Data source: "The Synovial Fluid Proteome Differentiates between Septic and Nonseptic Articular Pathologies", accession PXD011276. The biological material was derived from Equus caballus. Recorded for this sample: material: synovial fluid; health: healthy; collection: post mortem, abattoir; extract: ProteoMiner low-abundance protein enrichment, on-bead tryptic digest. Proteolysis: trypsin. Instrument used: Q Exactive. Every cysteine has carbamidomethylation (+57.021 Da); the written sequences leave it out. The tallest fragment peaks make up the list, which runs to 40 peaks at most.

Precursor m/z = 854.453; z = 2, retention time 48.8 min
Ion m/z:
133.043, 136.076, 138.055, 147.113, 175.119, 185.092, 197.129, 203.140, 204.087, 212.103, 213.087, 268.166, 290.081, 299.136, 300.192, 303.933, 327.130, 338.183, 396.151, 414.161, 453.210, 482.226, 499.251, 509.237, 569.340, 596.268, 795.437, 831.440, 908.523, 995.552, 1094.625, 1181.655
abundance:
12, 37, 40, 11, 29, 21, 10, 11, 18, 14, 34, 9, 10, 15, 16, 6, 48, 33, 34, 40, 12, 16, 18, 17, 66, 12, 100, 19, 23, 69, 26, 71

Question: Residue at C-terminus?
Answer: Arginine, R.

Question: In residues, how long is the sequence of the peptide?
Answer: Number of residues: 16.

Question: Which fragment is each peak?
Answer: [(175.12, "y1"), (569.34, "y5"), (795.44, "y7"), (908.52, "y8"), (995.55, "y9"), (1094.63, "y10"), (1181.66, "y11"), (213.09, "b2"), (327.13, "b3"), (414.16, "b4"), (396.15, "b4-H2O"), (509.24, "b5-H2O"), (596.27, "b6-H2O"), (185.09, "a2"), (299.14, "a3"), (300.19, "internal-LSV")]

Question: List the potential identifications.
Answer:
1. PDNSLSVSIPEPSPLR, 0.99

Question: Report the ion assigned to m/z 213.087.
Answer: Assignment for m/z 213.087: b2, i.e. the first 2 residues (PD), charge 1+.

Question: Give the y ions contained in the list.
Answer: y1, y5, y7, y8, y9, y10 and y11.

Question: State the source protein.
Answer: Aggrecan core protein (ACAN, F7C3C6), residues 25 to 40.